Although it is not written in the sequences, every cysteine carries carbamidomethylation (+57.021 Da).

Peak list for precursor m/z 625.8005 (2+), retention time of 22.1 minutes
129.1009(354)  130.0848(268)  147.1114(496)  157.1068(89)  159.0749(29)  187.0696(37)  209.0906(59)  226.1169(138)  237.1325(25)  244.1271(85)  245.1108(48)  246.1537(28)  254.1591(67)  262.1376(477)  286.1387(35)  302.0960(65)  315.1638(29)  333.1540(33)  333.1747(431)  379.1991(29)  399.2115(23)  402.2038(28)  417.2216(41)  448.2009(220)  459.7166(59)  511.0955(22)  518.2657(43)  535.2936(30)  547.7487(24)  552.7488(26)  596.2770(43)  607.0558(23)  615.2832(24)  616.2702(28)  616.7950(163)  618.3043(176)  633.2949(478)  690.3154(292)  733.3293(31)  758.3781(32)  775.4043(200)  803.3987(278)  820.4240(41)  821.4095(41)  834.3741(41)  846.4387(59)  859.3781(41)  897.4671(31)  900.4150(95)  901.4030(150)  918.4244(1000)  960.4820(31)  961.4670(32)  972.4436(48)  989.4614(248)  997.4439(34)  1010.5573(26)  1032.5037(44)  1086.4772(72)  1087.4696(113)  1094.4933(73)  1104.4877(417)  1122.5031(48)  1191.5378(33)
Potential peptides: {"RPYTDGLN(deam)ADK": "secure"}
PTMs: deamidation on N8
Formula: C53H83N15O20
Error: -5.9 ppm
Share of listed intensity explained: 88%
From protein: Dihydrolipoyl dehydrogenase (Fjoh_2133, A5FI10)
Protein positions: 274-284
Organism: Flavobacterium johnsoniae
Peaks accounted for:
m/z 147.1114: y1+
m/z 262.1376: y2+
m/z 333.1747: y3+
m/z 448.2009: y4+
m/z 618.3043: y6+
m/z 733.3293: y7+
m/z 834.3741: y8+
m/z 997.4439: y9+
m/z 1094.4933: y10+
m/z 547.7487: y10++
m/z 254.1591: b2+
m/z 417.2216: b3+
m/z 518.2657: b4+
m/z 633.2949: b5+
m/z 690.3154: b6+
m/z 803.3987: b7+
m/z 402.2038: b7++
m/z 918.4244: b8+
m/z 459.7166: b8++
m/z 989.4614: b9+
m/z 1104.4877: b10+
m/z 552.7488: b10++
m/z 129.1009: y1-H2O+
m/z 130.0848: y1-NH3+
m/z 244.1271: y2-H2O+
m/z 245.1108: y2-NH3+
m/z 315.1638: y3-H2O+
m/z 237.1325: b2-NH3+
m/z 399.2115: b3-H2O+
m/z 615.2832: b5-H2O+
m/z 616.2702: b5-NH3+
m/z 900.4150: b8-H2O+
m/z 901.4030: b8-NH3+
m/z 972.4436: b9-NH3+
m/z 1086.4772: b10-H2O+
m/z 1087.4696: b10-NH3+
m/z 775.4043: a7+
m/z 961.4670: a9+
m/z 616.7950: prec-H2O++
m/z 159.0749: int(N(deam)A-CO)
m/z 187.0696: int(N(deam)A)
m/z 286.1387: int(DGL)
m/z 302.0960: int(N(deam)AD)

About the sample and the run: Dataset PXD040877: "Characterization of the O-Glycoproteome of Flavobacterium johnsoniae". The analysed material came from Flavobacterium johnsoniae UW101. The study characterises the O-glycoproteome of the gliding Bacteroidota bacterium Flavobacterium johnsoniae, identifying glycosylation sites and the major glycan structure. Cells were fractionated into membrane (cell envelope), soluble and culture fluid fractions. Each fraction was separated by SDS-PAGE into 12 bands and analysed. Digestion: trypsin. Mass spectrometer: Orbitrap Fusion Lumos.